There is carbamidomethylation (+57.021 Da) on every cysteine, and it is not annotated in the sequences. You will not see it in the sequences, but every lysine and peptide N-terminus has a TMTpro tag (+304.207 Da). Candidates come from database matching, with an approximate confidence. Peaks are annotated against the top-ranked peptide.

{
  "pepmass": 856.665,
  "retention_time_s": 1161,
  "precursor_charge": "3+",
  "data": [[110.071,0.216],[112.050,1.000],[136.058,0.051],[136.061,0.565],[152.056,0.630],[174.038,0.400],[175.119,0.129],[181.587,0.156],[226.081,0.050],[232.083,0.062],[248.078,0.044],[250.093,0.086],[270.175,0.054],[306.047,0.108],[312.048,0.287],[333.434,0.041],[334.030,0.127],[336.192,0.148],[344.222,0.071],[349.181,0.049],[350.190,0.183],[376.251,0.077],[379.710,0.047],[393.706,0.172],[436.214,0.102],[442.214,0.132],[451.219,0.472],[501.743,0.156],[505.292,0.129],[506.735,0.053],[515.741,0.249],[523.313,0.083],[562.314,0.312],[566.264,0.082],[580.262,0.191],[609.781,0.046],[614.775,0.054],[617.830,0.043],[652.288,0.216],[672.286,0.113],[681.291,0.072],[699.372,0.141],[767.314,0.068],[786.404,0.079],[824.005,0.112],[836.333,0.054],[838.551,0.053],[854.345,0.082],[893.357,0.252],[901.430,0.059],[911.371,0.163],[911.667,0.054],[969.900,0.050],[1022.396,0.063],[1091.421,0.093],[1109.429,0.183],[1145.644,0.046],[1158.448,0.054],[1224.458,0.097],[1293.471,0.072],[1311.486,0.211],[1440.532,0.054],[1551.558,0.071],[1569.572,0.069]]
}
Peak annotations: imm. H (110.071), y1 (175.119), y3 (349.181), b4++ (350.190), b1 (376.251), b5++ (393.706), y4 (436.214), b6-H2O++ (442.214), b6++ (451.219), b2 (505.292), b7-H2O++ (506.735), b7++ (515.741), b3 (562.314), b8++ (580.262), b9-H2O++ (614.775), y6 (652.288), b10-H2O++ (672.286), b10++ (681.291), b4 (699.372), y7 (767.314), b5 (786.404), precursor-H3PO4+++ (824.005), y8-H2O (836.333), y8 (854.345), y9-H2O (893.357), b6 (901.430), y9 (911.371), y10-H2O (1022.396), y11-H3PO4 (1109.429), y12-H3PO4 (1224.458), y13-H3PO4 (1311.486), y14-H3PO4 (1440.532), y15-H3PO4 (1569.572)
Peptide: AEGHSDEESDS(ph)EGSDSESSSR
Confidence: moderate
Other contenders: AEGHSDEESDSEGS(ph)DSESSSR (very low); AEGHSDEES(ph)DSEGSDSESSSR (very low)
These differ only in where the modification sits.
Protein's organism: Mus musculus
Measured neutral mass: 2566.973 Da

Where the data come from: Sample organism: Mus musculus. The sample: material: chondrocytes; extract: phosphopeptide enriched (Fe-NTA); fraction: 01. The digest was prepared with trypsin. Acquired on Orbitrap Fusion Lumos.